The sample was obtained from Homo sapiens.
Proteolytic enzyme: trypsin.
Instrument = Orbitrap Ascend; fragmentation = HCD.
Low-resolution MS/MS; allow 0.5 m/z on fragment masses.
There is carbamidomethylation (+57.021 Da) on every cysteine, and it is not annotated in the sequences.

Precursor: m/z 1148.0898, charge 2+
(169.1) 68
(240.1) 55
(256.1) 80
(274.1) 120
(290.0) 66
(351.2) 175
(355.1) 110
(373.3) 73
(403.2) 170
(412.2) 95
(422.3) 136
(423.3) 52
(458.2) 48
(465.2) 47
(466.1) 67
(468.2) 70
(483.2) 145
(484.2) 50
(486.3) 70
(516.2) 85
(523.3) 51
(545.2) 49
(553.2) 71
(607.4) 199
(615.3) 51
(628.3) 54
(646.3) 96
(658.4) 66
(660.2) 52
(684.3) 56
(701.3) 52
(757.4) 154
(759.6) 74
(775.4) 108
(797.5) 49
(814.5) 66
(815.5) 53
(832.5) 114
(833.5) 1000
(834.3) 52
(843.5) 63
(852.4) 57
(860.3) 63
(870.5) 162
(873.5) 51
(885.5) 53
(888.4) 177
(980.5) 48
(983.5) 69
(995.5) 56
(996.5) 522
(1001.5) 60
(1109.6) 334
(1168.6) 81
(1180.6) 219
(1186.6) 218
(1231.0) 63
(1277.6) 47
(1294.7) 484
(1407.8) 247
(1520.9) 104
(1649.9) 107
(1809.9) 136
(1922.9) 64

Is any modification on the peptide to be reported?
Yes. To be listed: a heavy SILAC label on K21.

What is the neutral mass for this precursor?
Taking the proton mass 1.00728 off the m/z and then multiplying by 2 gives 2294.165 Da.

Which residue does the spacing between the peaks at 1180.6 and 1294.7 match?
The separation is 114.1, consistent with asparagine (N) at residue mass 114.0.

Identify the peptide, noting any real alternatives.
#1 DGTVLCELINALYPEGQAPVK(+8.01) (almost certain)

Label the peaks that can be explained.
351.2 [y3], 422.3 [y4], 607.4 [y6], 833.5 [y8], 996.5 [y9], 1109.6 [y10], 1180.6 [y11], 1294.7 [y12], 1407.8 [y13], 1520.9 [y14], 1649.9 [y15], 1809.9 [y16], 274.1 [b3], 373.3 [b4], 486.3 [b5], 646.3 [b6], 775.4 [b7], 888.4 [b8], 1001.5 [b9], 1186.6 [b11], 1277.6 [y12-NH3], 256.1 [b3-H2O], 355.1 [b4-H2O], 468.2 [b5-H2O], 628.3 [b6-H2O], 757.4 [b7-H2O], 870.5 [b8-H2O], 983.5 [b9-H2O], 1168.6 [b11-H2O], 458.2 [a5], 860.3 [a8], 423.3 [y4 13C], 834.3 [y8 13C]

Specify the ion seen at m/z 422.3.
You are looking at y4 at m/z 422.3, which corresponds to the last 4 residues (APVK), charge 1+.